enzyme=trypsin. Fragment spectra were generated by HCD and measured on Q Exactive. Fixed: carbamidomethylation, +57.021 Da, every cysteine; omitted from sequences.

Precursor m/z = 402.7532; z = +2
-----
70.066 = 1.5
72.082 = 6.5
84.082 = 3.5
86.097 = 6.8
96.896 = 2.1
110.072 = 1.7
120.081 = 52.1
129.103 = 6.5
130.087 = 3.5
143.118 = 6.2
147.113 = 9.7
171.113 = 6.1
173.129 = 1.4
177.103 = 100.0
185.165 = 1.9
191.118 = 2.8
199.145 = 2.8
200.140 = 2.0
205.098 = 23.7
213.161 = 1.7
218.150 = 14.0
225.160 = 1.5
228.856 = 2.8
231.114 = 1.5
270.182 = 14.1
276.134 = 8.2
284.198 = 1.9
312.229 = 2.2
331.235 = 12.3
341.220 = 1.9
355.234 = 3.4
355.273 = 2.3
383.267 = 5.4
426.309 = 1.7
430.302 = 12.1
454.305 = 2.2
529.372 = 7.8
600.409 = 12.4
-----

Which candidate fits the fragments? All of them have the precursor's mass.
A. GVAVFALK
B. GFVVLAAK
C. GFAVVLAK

Choose C, GFAVVLAK.

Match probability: 0.99
Explained peaks:
147.113,y1 +K
218.150,y2 +A
331.235,y3 +L
430.302,y4 +V
529.372,y5 +V
600.409,y6 +A
205.098,b2 +GF
276.134,b3 +A
129.103,y1-18
130.087,y1-17
200.140,y2-18
177.103,a2
143.118,int AV-28
171.113,int AV
185.165,int VL-28
199.145,int VV
213.161,int VL
270.182,int AVV
284.198,int VLA
312.229,int VVL
383.267,int AVVL
72.082,imm. V
84.082,imm. K-17
86.097,imm. L/I
120.081,imm. F